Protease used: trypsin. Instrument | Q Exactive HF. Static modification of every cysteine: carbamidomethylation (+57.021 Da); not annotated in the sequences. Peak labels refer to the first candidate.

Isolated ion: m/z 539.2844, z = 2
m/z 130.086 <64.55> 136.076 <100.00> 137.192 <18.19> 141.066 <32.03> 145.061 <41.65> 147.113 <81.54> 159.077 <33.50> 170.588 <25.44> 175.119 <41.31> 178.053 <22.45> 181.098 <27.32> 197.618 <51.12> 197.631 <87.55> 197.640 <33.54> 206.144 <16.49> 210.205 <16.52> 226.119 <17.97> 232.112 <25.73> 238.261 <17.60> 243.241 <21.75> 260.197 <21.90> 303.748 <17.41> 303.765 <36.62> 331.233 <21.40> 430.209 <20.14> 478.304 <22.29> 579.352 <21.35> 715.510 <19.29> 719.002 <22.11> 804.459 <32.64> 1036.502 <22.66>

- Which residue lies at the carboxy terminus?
  It is lysine (K).

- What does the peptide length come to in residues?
  Peptide length = 10 residues.

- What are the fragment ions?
  y1 (147.113) | y2 (260.197) | y3 (331.233) | y4 (478.304) | y5 (579.352) | y7 (804.459) | b2 (145.061) | y1-NH3 (130.086)

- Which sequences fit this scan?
  * SGEPQTFALK - 99%

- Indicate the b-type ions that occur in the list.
  b2.

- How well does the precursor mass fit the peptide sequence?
  Using the theoretical m/z of 539.2824, one obtains an error of +3.7 ppm.

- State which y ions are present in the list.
  y1, y2, y3, y4, y5 and y7.